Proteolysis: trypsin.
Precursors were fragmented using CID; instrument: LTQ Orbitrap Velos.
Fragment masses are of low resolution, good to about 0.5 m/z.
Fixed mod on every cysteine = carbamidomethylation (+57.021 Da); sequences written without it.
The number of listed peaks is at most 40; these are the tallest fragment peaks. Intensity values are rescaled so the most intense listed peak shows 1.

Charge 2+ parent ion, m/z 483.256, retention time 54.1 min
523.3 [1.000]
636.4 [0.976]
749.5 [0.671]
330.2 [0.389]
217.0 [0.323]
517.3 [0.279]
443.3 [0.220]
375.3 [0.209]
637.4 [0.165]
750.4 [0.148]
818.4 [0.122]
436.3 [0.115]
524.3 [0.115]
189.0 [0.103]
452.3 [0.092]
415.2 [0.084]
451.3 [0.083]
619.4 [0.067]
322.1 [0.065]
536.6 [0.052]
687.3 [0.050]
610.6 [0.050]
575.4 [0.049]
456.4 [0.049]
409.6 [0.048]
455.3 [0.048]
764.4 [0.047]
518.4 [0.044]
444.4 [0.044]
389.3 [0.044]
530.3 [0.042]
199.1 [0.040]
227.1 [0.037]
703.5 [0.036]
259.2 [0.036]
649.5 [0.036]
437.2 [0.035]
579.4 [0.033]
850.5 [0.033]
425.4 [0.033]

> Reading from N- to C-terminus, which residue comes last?
R, arginine.

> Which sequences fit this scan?
SEIISNFR (prob. 99%)

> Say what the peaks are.
189.0 is a2, 199.1 is b2-H2O, 217.0 is b2, 322.1 is y2, 330.2 is b3, 375.3 is y6++, 425.4 is b4-H2O, 436.3 is y3, 437.2 is y3 isotope, 443.3 is b4, 444.4 is b4 isotope, 523.3 is y4, 524.3 is y4 isotope, 530.3 is b5, 619.4 is y5-NH3, 636.4 is y5, 637.4 is y5 isotope, 749.5 is y6, 750.4 is y6 isotope